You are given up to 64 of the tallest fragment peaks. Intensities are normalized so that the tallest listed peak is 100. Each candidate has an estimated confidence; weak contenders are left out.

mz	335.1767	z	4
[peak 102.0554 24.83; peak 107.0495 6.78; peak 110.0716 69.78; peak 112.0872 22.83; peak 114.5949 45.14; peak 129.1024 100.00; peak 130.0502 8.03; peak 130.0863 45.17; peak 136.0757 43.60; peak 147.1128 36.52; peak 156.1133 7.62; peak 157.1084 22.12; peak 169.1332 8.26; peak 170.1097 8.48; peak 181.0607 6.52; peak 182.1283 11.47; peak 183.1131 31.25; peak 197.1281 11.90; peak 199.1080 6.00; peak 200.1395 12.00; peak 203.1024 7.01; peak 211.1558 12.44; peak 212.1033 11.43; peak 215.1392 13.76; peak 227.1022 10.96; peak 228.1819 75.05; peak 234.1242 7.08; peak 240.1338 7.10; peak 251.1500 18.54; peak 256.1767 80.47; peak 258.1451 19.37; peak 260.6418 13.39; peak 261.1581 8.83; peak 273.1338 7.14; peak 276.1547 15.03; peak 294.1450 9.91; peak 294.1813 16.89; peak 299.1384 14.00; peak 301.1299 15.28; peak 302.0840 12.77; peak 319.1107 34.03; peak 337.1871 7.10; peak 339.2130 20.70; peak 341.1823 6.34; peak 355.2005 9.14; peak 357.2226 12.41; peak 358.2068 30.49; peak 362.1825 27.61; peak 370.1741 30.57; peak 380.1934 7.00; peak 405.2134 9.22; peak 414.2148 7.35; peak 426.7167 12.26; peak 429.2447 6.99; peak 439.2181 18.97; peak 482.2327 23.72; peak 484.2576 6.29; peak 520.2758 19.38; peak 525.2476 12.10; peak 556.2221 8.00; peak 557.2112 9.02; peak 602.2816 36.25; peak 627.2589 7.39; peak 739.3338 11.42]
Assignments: [(147.1128, "y1 +K"), (276.1547, "y2 +E"), (439.2181, "y3 +Y"), (602.2816, "y4 +Y"), (739.3338, "y5 +H"), (370.1741, "y5++"), (426.7167, "y6++ +L"), (256.1767, "b2 +RV"), (357.2226, "b3 +T"), (129.1024, "y1-H2O"), (130.0863, "y1-NH3"), (258.1451, "y2-H2O"), (482.2327, "y7-H2O++"), (339.2130, "b3-H2O"), (170.1097, "b3-H2O++"), (228.1819, "a2"), (251.1500, "int LH"), (273.1338, "int HY-CO"), (301.1299, "int HY"), (362.1825, "int ELH-H2O"), (380.1934, "int ELH"), (414.2148, "int LHY"), (102.0554, "Imm-E"), (110.0716, "Imm-H"), (112.0872, "Imm-R-NH3"), (136.0757, "Imm-Y")]
Leading candidate: RVTELHYYEK
Chance of being right: 0.99
Formula: C61H92N16O18; Theoretical neutral mass: 1336.6776 Da; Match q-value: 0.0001; From protein: 4-hydroxy-tetrahydrodipicolinate synthase (dapA, O25657); Species: Helicobacter pylori

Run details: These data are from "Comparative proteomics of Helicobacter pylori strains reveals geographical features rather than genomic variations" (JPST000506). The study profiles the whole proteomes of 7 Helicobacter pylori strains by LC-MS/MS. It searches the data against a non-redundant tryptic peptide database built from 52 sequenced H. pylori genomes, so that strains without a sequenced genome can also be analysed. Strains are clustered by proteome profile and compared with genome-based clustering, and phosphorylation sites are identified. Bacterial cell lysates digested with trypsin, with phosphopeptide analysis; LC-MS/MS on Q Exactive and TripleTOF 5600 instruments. The peptides result from digestion with trypsin.